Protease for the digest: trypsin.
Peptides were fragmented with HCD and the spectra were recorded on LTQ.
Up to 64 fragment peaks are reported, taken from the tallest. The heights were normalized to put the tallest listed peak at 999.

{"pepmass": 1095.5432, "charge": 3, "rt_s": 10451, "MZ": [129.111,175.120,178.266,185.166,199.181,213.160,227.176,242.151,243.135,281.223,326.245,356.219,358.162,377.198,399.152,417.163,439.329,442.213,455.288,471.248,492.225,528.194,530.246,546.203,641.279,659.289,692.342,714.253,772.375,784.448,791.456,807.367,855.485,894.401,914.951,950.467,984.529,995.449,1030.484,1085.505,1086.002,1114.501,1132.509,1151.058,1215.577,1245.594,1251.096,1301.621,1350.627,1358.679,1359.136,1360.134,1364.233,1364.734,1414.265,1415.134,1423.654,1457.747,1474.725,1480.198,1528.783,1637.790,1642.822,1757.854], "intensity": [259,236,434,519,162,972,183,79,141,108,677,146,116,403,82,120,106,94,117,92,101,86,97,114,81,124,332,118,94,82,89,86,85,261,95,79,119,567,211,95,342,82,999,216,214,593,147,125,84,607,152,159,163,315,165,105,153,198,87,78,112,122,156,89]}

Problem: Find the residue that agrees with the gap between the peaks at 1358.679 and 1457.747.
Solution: The spacing of 99.068 matches valine (V), whose residue mass is 99.068.

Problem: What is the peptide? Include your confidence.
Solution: LVILEDTAEIQC[Carbamidomethyl]AADNAVLLHTSDTVDMAR (0.99)

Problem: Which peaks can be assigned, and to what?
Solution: 175.120: y(1); 377.198: y(3); 492.225: y(4); 692.342: y(6); 807.367: y(7); 894.401: y(8); 995.449: y(9); 1132.509: y(10); 1245.594: y(11); 1358.679: y(12); 1457.747: y(13); 1528.783: y(14); 1757.854: y(16); 914.951: y(17)++; 950.467: y(18)++; 1030.484: y(19)++; 1151.058: y(21)++; 1215.577: y(22)++; 1251.096: y(23)++; 1301.621: y(24)++; 1359.136: y(25)++; 1423.654: y(26)++; 1480.198: y(27)++; 213.160: b(2); 326.245: b(3); 439.329: b(4); 784.448: b(7); 855.485: b(8); 984.529: b(9); 1114.501: y(10)-H2O; 1085.505: y(20)-H2O++; 1086.002: y(20)-NH3++; 1350.627: y(25)-NH3++; 1415.134: y(26)-NH3++; 185.166: a(2); 1642.822: precursor++; 199.181: internal-IL-CO; 227.176: internal-IL; 242.151: internal-IQ; 243.135: internal-LE; 356.219: internal-ILE; 358.162: internal-LED; 417.163: internal-EDTA; 455.288: internal-VILE; 471.248: internal-ILED

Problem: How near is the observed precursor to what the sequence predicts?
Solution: From the calculated m/z, 1095.5428, an error of +0.4 ppm follows.